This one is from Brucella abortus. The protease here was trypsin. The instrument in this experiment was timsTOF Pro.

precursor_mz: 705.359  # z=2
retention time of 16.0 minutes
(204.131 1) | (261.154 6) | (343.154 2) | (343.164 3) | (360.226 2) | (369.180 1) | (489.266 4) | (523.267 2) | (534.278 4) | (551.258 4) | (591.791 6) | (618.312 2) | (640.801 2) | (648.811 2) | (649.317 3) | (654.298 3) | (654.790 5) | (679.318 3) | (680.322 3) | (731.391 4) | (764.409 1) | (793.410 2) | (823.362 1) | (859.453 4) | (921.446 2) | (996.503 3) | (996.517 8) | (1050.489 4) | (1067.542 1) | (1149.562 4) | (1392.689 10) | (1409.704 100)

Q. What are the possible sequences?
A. LNDAHQIEEVGGK
Confidence: 99%
Other candidates: none

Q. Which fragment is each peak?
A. 204.13 is y2; 261.15 is y3; 343.16 is b3; 360.23 is y4; 489.27 is y5; 534.28 is y10++; 551.26 is b5; 591.79 is y11++; 618.31 is y6; 648.81 is y12++; 649.32 is y12++ isotope; 679.32 is b6; 731.39 is y7; 859.45 is y8; 921.45 is b8; 996.52 is y9; 1050.49 is b9; 1067.54 is y10; 1149.56 is b10; 1409.70 is p

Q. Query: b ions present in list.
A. b3, b5, b6, b8, b9 and b10.

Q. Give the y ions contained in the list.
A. y2, y3, y4, y5, y6, y7, y8, y9, y10, y11 and y12.

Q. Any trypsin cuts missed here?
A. No site was missed.